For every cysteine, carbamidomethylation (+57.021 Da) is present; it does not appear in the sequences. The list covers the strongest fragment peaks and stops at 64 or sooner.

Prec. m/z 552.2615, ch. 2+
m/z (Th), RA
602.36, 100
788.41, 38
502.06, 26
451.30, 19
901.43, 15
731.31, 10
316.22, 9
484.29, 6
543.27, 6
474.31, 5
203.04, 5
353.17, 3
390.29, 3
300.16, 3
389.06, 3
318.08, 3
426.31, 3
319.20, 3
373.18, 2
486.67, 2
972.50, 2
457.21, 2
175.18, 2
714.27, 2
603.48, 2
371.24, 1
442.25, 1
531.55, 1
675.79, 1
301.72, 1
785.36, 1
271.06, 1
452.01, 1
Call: MALGEPDASGR
Confidence: very high, 99%
Other contenders: none
Precursor error: +0.7 ppm
Matched intensity: 89%
Cleavages seen: 7 of 10
Residues whose order the peaks leave open: P6-D7, S9-R11
Marked peaks:
602.36	y6
788.41	y8
502.06	b5
451.30	y9++
901.43	y9
731.31	y7
316.22	b3
484.29	b5-H2O
543.27	parent-H2O++
474.31	a5
203.04	b2
390.29	y4
319.20	y3
486.67	y10++
972.50	y10
603.48	y6 13C
785.36	b8

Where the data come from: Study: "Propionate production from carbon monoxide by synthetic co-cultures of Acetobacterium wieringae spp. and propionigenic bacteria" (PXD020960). Organisms in this study: Acetobacterium wieringae and Anaerotignum neopropionicum DSM 3847. Sample conditions: strain: Acetobacterium wieringae strain JM + Anaerotignum neopropionicum DSM 3847; material: cell pellet; treatment: carbon monoxide with 20 mM acetate; medium: basal medium with 1 mM formate, 0.1 g/L yeast extract, 20 mM acetate, CO/N2/CO2 (50:30:20) headspace; time: day 4; extract: SDS lysate, in-gel trypsin digest; fraction: gel slice 1. Proteolysis was carried out with trypsin. Fragmentation by CID; spectra measured on LTQ Orbitrap. Expect fragment mass errors of up to 0.5 m/z.